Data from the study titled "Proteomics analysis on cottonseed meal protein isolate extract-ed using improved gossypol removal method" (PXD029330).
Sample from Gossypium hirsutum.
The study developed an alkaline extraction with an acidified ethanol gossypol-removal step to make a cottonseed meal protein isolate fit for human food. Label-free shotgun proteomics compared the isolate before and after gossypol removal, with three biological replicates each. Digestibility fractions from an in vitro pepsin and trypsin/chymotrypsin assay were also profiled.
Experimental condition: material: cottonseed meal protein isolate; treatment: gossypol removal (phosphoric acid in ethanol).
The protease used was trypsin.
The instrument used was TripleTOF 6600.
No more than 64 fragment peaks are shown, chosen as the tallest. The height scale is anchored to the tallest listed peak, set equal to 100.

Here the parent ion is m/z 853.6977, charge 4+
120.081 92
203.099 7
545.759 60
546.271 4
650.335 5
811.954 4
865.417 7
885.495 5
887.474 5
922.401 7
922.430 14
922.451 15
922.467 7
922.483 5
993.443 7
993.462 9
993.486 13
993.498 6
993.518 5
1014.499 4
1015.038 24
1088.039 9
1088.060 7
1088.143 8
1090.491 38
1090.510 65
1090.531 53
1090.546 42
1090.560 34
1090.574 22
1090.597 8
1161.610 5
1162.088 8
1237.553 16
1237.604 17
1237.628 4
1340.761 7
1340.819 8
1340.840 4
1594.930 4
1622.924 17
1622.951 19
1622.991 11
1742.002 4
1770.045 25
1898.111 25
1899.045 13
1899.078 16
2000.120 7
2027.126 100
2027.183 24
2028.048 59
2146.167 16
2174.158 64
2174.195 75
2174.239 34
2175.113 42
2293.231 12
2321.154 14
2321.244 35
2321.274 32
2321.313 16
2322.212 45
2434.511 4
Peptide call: LIIAVLHRPVNNPGQFEEFFPAGSQRPQSY [high]
Matched intensity: 28%
Bonds covered: 10 of 29
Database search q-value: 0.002
Specificity: one end was not made by the enzyme
Ions assigned: immonium F (120.081) | y10++ (545.759) | y5 (650.335) | y7 (865.417) | b16++ (885.495) | y8 (922.430) | y9 (993.486) | y10 (1090.531) | b20++ (1161.610) | y11 (1237.604) | b12 (1340.819) | b15 (1622.951) | b16 (1770.045) | b17 (1899.045) | b20 (2322.212)